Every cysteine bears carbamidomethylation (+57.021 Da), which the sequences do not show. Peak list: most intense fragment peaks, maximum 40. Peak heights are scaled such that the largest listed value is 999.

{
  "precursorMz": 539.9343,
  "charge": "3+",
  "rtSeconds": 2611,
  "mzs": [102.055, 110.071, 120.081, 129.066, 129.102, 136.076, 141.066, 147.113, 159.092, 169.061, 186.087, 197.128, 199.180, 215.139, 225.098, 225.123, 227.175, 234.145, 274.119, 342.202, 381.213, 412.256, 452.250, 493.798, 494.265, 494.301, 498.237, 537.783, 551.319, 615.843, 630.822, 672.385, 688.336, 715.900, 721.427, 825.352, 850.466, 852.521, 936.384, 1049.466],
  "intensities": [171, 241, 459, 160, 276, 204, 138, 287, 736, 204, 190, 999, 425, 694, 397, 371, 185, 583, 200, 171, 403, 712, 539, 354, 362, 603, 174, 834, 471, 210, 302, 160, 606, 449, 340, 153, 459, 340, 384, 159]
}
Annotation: 537.783 [y10++], 159.092 [immonium W], 215.139 [a2], 688.336 [y12++], 234.145 [y2], 452.250 [y4], 551.319 [y5], 850.466 [y8], 120.081 [immonium F], 381.213 [y3], 225.098 [SH internal], 936.384 [b8-H2O], 225.123 [b2-H2O], 494.265 [y9++], 721.427 [y7], 630.822 [y11++], 147.113 [y1], 129.102 [y1-H2O], 110.071 [immonium H], 274.119 [WS internal], 102.055 [a1], 1049.466 [b9-H2O]
Shortlist: {"ELDWSHEGIVAFSK": "almost certain"}
Precursor error: -1.5 ppm
Intensity explained: 61%
Bonds covered: 11 of 13
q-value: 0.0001
Neutral mass: 1616.781 Da

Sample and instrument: Proteins were digested with trypsin. The peptide ions were fragmented by HCD; the mass spectrometer was Orbitrap Exploris 480.